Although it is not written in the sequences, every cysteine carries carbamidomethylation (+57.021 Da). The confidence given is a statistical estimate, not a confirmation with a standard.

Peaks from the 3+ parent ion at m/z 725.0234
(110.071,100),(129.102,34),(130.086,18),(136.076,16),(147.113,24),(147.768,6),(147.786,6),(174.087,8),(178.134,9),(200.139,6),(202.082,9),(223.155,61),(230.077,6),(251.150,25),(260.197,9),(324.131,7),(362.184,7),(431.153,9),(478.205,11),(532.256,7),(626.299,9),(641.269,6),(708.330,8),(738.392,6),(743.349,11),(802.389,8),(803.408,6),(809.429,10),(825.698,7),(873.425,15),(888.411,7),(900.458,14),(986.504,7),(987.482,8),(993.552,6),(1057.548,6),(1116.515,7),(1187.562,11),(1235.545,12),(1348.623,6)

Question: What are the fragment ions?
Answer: 147.113 (y1 +K); 802.389 (y6); 873.425 (y7 +A); 986.504 (y8 +L); 1057.548 (y9 +A); 202.082 (b2 +NS); 431.153 (b4 +DN); 888.411 (b8); 987.482 (b9 +V); 1116.515 (b10 +E); 1187.562 (b11 +A); 129.102 (y1-18); 130.086 (y1-17); 738.392 (y6-64); 809.429 (y7-64); 993.552 (y9-64); 174.087 (a2); 230.077 (internal DN); 110.071 (imm. H)

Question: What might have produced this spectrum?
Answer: NSDNIKTDVEALANHM[Oxidation]EKK (99%)

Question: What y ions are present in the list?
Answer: y1, y6, y7, y8 and y9.

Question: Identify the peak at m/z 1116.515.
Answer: At m/z 1116.515: b10, corresponding to the first 10 residues (NSDNIKTDVE), charge 1+.

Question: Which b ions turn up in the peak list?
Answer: b2, b4, b8, b9, b10 and b11.

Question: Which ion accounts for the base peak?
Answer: At m/z 110.071: imm. H, corresponding to the immonium ion of histidine.